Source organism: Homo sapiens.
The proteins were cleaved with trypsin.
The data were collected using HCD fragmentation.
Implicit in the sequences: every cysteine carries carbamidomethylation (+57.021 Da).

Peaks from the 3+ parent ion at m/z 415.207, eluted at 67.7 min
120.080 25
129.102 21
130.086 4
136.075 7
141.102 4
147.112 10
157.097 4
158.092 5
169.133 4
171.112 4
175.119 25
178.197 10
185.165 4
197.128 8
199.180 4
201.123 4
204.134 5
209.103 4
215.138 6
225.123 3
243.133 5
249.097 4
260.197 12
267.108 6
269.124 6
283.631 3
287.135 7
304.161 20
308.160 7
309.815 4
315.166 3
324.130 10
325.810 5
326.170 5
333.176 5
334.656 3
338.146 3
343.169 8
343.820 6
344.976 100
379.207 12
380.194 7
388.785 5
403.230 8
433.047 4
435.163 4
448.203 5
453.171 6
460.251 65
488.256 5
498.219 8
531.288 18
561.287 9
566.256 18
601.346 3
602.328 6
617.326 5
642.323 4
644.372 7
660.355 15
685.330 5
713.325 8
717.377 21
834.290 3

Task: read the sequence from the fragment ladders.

Neutral precursor mass: 1242.599 Da, from m/z 415.207 at charge 3+.

We read the y series from the C-terminus, starting from water plus a proton (19.018):
y1 175.119: +156.101 = R
y2 304.161: +129.042 = E
y3 403.230: +99.069 = V
y4 460.251: +57.021 = G
y5 531.288: +71.037 = A
Remainder from the last y ion to MH+: 712.32 = unidentified residues

The b series is read from the N-terminus and starts from a proton (1.007):
b2 243.133: +242.126 = perhaps E + L/I, or K + N (order unknown)
b3 380.194: +137.061 = H
b? 566.256: +186.062 = perhaps W, or A + D, or E + G (order unknown)
b? 713.325: +147.069 = F

That gives [242.126 Da]H[186.062 Da]FAGVER; these steps do not settle the rest.

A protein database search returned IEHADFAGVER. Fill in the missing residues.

Gap 242.126 -> IE (242.127)
Gap 186.062 -> AD (186.064)
The whole peptide comes to 1242.599 Da, against 1242.599 measured.

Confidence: near certain
Ions assigned: 120.080: imm(F), 158.092: y1-NH3, 175.119: y1, 215.138: a2, 225.123: b2-H2O, 243.133: b2, 283.631: b5(2+), 287.135: y2-NH3, 304.161: y2, 324.130: HAD internal, 338.146: EHA internal, 380.194: b3, 403.230: y3, 453.171: EHAD internal, 460.251: y4, 531.288: y5, 566.256: b5, 685.330: a6, 713.325: b6